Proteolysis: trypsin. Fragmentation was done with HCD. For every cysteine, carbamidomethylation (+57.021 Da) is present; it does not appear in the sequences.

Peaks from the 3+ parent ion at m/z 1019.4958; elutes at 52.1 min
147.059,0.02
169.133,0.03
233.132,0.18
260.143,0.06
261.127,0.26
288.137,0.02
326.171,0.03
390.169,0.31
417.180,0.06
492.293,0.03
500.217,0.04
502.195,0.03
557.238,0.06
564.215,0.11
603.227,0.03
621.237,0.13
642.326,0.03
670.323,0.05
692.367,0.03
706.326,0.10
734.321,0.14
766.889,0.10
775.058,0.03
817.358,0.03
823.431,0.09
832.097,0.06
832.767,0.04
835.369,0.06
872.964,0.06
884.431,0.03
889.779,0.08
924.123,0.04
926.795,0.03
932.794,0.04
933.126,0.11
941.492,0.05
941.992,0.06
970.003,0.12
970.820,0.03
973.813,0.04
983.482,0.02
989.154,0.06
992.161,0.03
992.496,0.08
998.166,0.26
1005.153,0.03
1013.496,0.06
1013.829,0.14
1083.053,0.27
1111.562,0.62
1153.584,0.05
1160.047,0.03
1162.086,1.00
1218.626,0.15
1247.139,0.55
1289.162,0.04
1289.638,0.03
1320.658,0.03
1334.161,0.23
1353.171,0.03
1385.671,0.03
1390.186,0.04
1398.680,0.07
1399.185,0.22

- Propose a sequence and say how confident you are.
  [Carbamyl]-MLEM[Oxidation]GITGPEGHVLSRPEELEAEAVFR
Match probability: 99%

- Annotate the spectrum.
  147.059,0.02 a(1)
169.133,0.03 ?
233.132,0.18 ?
260.143,0.06 a(2)
261.127,0.26 ?
288.137,0.02 b(2)
326.171,0.03 ?
390.169,0.31 internal LEM[Oxidation]
417.180,0.06 b(3)
492.293,0.03 y(4)
500.217,0.04 b(4)-CH4SO
502.195,0.03 ?
557.238,0.06 b(5)-CH4SO
564.215,0.11 b(4)
603.227,0.03 b(5)-H2O
621.237,0.13 b(5)
642.326,0.03 ?
670.323,0.05 b(6)-CH4SO
692.367,0.03 y(6)
706.326,0.10 b(13)++
734.321,0.14 b(6)
766.889,0.10 y(13)++
775.058,0.03 ?
817.358,0.03 b(7)-H2O
823.431,0.09 y(14)++
832.097,0.06 ?
832.767,0.04 ?
835.369,0.06 b(7)
872.964,0.06 y(15)++
884.431,0.03 b(16)++
889.779,0.08 ?
924.123,0.04 ?
926.795,0.03 ?
932.794,0.04 ?
933.126,0.11 ?
941.492,0.05 y(16)++
941.992,0.06 y(16)++ M+1
970.003,0.12 y(17)++
970.820,0.03 ?
973.813,0.04 ?
983.482,0.02 ?
989.154,0.06 ?
992.161,0.03 ?
992.496,0.08 ?
998.166,0.26 p-CH4SO+++
1005.153,0.03 ?
1013.496,0.06 p-H2O+++
1013.829,0.14 p-NH3+++
1083.053,0.27 y(19)++
1111.562,0.62 y(20)++
1153.584,0.05 y(21)-NH3++
1160.047,0.03 ?
1162.086,1.00 y(21)++
1218.626,0.15 y(22)++
1247.139,0.55 y(23)++
1289.162,0.04 ?
1289.638,0.03 y(11)
1320.658,0.03 y(24)++
1334.161,0.23 ?
1353.171,0.03 ?
1385.671,0.03 ?
1390.186,0.04 ?
1398.680,0.07 ?
1399.185,0.22 ?

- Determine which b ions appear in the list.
  b2, b3, b4, b5, b6, b7, b13 and b16.

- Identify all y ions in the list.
  y4, y6, y11, y13, y14, y15, y16, y17, y19, y20, y21, y22, y23 and y24.

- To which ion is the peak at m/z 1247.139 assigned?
  The ion observed at m/z 1247.139 is y(23)++. It represents the last 23 residues (GITGPEGHVLSRPEELEAEAVFR), charge 2+.